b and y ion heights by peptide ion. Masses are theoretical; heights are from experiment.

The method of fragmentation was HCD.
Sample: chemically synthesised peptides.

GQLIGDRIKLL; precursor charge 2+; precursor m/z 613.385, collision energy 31
[132.102]=17 "y1+"
[186.087]=100 "b2+"
[245.186]=27 "y2+"
[299.171]=68 "b3+"
[373.281]=7 "y3+"
[412.255]=4 "b4+"
[464.303]=13 "y8++"
[491.296]=4 "b9++"
[520.845]=16 "y9++"
[547.838]=58 "b10++"
[642.466]=9 "y5+"
[740.405]=6 "b7+"
[757.493]=5 "y6+"
[814.515]=79 "y7+"
[853.489]=11 "b8+"
[927.599]=54 "y8+"
[981.584]=31 "b9+"
[1040.683]=34 "y9+"

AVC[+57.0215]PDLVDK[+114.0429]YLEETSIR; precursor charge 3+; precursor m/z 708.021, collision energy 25
[171.113]=13 "b2+"
[175.119]=3 "y1+"
[288.203]=1 "y2+"
[331.143]=30 "b3+"
[375.235]=4 "y3+"
[424.230]=2 "y7++"
[476.283]=8 "y4+"
[505.761]=1 "y8++"
[605.325]=14 "y5+"
[626.830]=3 "y9++"
[638.306]=2 "b10++"
[656.307]=3 "b6+"
[684.344]=4 "y10++"
[733.878]=3 "y11++"
[734.368]=32 "y6+"
[755.376]=3 "b7+"
[790.420]=3 "y12++"
[847.452]=16 "y7+"
[847.933]=4 "y13++"
[870.403]=1 "b8+"
[896.460]=100 "y14++"
[976.475]=39 "y15++"
[1010.515]=9 "y8+"
[1112.541]=1 "b9+"
[1252.653]=2 "y9+"
[1275.604]=1 "b10+"
[1367.680]=4 "y10+"
[1466.749]=1 "y11+"

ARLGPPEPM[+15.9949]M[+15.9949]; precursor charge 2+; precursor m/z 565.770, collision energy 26
[166.053]=14 "y1+"
[228.146]=4 "b2+"
[313.089]=5 "y2+"
[341.230]=3 "b3+"
[398.251]=10 "b4+"
[409.730]=3 "b8++"
[410.141]=96 "y3+"
[483.247]=5 "b9++"
[495.304]=4 "b5+"
[592.357]=2 "b6+"
[636.237]=2 "y5+"
[721.399]=100 "b7+"
[733.290]=8 "y6+"
[790.311]=2 "y7+"
[818.452]=2 "b8+"
[903.395]=3 "y8+"
[965.487]=12 "b9+"